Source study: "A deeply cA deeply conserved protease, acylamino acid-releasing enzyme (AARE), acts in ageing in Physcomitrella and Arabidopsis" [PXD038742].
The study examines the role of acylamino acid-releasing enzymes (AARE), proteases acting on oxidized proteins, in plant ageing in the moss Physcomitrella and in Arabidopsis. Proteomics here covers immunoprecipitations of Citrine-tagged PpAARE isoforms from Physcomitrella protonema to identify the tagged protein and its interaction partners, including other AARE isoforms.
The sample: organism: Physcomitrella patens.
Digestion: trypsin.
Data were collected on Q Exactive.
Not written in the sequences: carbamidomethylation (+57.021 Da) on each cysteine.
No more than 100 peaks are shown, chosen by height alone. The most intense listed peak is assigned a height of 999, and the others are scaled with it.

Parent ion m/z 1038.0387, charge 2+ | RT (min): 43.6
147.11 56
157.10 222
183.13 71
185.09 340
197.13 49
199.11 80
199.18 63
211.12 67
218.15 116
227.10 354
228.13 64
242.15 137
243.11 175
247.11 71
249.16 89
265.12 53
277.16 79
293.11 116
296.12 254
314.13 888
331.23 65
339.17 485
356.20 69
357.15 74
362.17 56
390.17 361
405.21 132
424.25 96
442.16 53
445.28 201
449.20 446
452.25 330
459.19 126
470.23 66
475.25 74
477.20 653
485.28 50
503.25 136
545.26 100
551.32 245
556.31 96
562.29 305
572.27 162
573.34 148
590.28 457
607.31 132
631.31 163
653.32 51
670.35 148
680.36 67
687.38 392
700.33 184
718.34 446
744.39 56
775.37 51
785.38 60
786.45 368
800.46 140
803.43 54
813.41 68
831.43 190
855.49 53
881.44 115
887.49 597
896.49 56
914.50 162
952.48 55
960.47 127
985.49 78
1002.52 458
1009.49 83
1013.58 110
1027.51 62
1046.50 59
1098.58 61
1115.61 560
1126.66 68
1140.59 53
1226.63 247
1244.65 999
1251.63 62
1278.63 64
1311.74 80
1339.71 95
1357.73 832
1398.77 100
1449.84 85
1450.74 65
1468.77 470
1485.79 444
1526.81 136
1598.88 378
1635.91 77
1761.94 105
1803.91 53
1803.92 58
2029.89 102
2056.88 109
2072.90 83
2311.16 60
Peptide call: SPEYLQIELDSLNQNLAK - very strong
Chemical formula: C91H147N23O32; Calculated monoisotopic mass: 2074.0582 Da; Error: +2.2 ppm; Explained intensity: 73%; Bond coverage: 16 of 17; Measured neutral mass: 2074.063 Da
Identified fragments: 147.11 is y1, 218.15 is y2, 331.23 is y3, 445.28 is y4, 573.34 is y5, 687.38 is y6, 800.46 is y7, 887.49 is y8, 1002.52 is y9, 1115.61 is y10, 1244.65 is y11, 1357.73 is y12, 1485.79 is y13, 1598.88 is y14, 1761.94 is y15, 185.09 is b2, 314.13 is b3, 477.20 is b4, 590.28 is b5, 718.34 is b6, 831.43 is b7, 960.47 is b8, 556.31 is y5-17, 670.35 is y6-17, 985.49 is y9-17, 1098.58 is y10-17, 1226.63 is y11-18, 1468.77 is y13-17, 296.12 is b3-18, 459.19 is b4-18, 572.27 is b5-18, 700.33 is b6-18, 813.41 is b7-18, 157.10 is a2, 449.20 is a4, 562.29 is a5, 803.43 is a7, 199.11 is int(PE-28), 227.10 is int(PE), 228.13 is int(LN), 242.15 is int(LQ), 249.16 is int(YL-28), 265.12 is int(EY-28), 277.16 is int(YL), 293.11 is int(EY), 357.15 is int(NQN), 390.17 is int(PEY), 405.21 is int(YLQ), 470.23 is int(LNQN), 503.25 is int(PEYL), 631.31 is int(PEYLQ), 744.39 is int(PEYLQI)